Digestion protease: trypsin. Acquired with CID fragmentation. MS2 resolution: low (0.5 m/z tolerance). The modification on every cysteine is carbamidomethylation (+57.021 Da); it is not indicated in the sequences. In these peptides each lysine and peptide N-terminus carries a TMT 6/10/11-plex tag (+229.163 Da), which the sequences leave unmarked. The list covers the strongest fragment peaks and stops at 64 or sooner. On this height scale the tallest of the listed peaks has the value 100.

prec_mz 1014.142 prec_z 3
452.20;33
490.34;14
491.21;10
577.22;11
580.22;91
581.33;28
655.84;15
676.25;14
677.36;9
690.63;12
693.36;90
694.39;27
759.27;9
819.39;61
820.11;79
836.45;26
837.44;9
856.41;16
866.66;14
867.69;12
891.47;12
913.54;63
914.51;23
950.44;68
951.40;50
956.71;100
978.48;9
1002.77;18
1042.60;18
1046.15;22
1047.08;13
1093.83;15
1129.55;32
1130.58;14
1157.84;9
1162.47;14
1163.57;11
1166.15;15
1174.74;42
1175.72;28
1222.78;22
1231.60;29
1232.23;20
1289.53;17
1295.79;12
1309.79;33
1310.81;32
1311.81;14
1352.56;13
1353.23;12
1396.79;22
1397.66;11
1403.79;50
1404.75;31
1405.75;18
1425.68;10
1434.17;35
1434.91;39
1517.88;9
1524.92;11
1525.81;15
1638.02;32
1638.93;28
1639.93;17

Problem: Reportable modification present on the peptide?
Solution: None to report.

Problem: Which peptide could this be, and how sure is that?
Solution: FLSVCNPDFSQINCSEGYIQNYR
Match confidence: confident, 99%

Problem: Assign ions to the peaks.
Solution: y3 (452.20); b2 (490.34); b3 (577.22); y4 (580.22); y4 13C (581.33); b4 or y5-NH3 (676.25); y5 (693.36); y5 13C (694.39); y12 2+ (759.27); b12 2+ (819.39); b5 (836.45); b5 13C (837.44); y6 (856.41); y14 2+ (866.66); y7 (913.54); y7 13C (914.51); b6 (950.44); b6 13C (951.40); b14 2+ (956.71); y8 (1042.60); y17 2+ (1046.15); y9 (1129.55); y9 13C (1130.58); b8 (1162.47); b8 13C (1163.57); b18 2+ (1174.74); y10 (1289.53); b9 (1309.79); b9 13C (1310.81); b21 2+ (1352.56); b10 (1396.79); b10 13C (1397.66); y11 (1403.79); y11 13C (1404.75); b11 (1524.92); b12 (1638.02); b12 13C (1638.93)

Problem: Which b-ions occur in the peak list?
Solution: b2, b3, b5, b6, b8, b9, b10, b11, b12, b14, b18 and b21.

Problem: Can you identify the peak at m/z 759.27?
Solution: The peak at m/z 759.27 is assigned to y12 2+, which represents the last 12 residues (INCSEGYIQNYR), charge 2+.

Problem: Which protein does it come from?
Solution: Phospholipid phosphatase 3 (PLPP3, O14495), residues 158 to 180.